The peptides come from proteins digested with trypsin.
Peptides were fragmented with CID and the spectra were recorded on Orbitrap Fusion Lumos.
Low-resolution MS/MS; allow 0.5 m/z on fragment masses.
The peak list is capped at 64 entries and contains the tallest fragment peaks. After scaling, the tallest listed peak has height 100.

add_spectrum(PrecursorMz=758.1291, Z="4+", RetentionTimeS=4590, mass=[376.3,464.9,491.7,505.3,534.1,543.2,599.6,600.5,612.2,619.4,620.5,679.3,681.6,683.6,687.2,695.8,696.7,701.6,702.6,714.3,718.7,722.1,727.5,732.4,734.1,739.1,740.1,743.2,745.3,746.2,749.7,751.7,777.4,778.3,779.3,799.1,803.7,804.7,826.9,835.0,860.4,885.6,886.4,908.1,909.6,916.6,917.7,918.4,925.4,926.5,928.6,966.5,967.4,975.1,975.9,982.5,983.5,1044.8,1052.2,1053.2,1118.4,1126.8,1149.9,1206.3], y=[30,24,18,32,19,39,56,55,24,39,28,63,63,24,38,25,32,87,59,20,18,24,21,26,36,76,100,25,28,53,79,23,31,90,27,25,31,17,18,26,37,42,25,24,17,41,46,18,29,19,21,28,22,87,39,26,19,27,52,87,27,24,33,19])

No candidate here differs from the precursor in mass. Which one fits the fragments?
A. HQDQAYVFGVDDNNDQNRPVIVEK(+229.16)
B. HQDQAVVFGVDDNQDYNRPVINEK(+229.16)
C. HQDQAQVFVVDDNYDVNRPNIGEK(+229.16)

(B)
The matched b and y ions number 7 for A, 33 for B and 5 for C.

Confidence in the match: 99%
Assignments:
  376.3 y1
  464.9 y6++
  491.7 b9++
  505.3 y2
  612.2 y13+++
  619.4 y3
  679.3 b6
  683.6 y15+++
  701.6 b18+++
  732.4 y4
  739.1 y10++
  751.7 y17+++
  777.4 b14++
  778.3 b7
  779.3 b7 iso1
  835.0 b15++
  860.4 y12++
  885.6 b23+++
  916.6 b16++
  917.7 y13++
  925.4 b8
  926.5 b8 iso1
  928.6 y6
  975.1 y14++
  982.5 b9
  983.5 b9 iso1
  1053.2 y16++
  1126.8 y17++
  1149.9 b20++
  1206.3 b21++